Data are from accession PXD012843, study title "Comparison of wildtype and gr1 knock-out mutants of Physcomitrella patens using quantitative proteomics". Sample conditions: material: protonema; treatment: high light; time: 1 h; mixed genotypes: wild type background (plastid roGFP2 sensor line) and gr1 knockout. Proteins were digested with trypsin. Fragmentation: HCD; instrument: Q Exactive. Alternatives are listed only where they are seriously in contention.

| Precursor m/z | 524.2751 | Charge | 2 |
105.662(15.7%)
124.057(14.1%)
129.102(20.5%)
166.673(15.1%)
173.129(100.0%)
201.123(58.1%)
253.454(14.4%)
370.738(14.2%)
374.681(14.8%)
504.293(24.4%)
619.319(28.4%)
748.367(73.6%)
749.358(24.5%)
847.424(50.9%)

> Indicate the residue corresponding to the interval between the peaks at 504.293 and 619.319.
The gap comes to 115.026. The residue that fits is aspartate (D), residue mass 115.027.

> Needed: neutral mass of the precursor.
First m/z − 1.00728, then × 2: 1046.536 Da.

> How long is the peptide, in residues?
The peptide has 9 residues.

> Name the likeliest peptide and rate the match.
SLVEDSNKR
P(correct): 0.99

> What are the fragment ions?
504.29 is y4, 619.32 is y5, 748.37 is y6, 374.68 is y6(2+), 847.42 is y7, 201.12 is b2, 173.13 is a2

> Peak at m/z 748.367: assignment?
What appears at m/z 748.367 is y6, namely the last 6 residues (EDSNKR), charge 1+.